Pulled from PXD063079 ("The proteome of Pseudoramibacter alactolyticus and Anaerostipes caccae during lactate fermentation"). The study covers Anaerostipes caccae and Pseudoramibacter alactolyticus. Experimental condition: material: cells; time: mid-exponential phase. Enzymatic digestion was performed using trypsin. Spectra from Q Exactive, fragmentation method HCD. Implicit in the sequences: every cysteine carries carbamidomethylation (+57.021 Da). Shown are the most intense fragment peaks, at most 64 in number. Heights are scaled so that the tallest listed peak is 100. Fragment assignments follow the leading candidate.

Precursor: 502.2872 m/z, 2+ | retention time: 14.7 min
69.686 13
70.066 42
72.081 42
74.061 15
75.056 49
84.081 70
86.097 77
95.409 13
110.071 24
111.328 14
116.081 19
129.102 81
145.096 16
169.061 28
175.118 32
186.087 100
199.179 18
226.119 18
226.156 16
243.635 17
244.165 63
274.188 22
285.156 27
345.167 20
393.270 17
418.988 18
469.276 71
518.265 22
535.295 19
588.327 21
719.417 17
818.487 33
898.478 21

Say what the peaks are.
244.17 is y2 | 469.28 is y4 | 719.42 is y6 | 818.49 is y7 | 186.09 is b2 | 285.16 is b3 | 535.30 is b5 | 129.10 is y1-H2O | 226.16 is y2-H2O | 169.06 is b2-NH3 | 226.12 is internal PQ | 70.07 is imm(P) | 72.08 is imm(V) | 84.08 is imm(K-NH3) | 86.10 is imm(L/I) | 110.07 is imm(H)

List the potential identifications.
{"GQVLHPQPK": "99%"}

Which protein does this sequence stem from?
Intein C-terminal splicing region (ANACAC_02886, B0MHC4, Anaerostipes caccae), residues 176 to 184.

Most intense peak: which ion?
The identity of the m/z 186.087 peak is b2: the first 2 residues (GQ), charge 1+.